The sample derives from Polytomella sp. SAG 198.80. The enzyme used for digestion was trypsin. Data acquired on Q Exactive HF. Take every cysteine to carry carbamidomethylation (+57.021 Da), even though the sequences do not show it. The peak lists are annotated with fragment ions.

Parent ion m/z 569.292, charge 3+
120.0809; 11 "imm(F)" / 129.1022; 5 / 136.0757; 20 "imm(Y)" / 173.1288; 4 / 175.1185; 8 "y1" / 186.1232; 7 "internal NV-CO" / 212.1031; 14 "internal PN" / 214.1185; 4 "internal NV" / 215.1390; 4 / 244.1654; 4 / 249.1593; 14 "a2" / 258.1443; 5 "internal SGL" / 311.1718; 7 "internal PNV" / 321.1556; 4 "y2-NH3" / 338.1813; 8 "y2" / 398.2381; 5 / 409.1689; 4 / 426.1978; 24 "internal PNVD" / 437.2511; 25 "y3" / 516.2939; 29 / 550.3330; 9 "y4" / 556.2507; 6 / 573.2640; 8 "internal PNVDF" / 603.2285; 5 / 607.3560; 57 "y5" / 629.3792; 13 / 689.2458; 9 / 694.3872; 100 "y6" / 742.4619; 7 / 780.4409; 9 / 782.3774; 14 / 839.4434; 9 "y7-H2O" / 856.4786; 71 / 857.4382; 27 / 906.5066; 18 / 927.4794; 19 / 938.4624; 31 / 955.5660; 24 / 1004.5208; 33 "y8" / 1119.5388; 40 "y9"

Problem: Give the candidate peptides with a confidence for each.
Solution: LYPNVDFYSGLVYR
Match probability: 99%

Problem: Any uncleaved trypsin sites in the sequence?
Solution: Zero missed sites.

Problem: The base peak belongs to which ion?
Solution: m/z 694.3872 is identified as y6, representing the last 6 residues (SGLVYR), charge 1+.

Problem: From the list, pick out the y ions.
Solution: y1, y2, y3, y4, y5, y6, y8 and y9.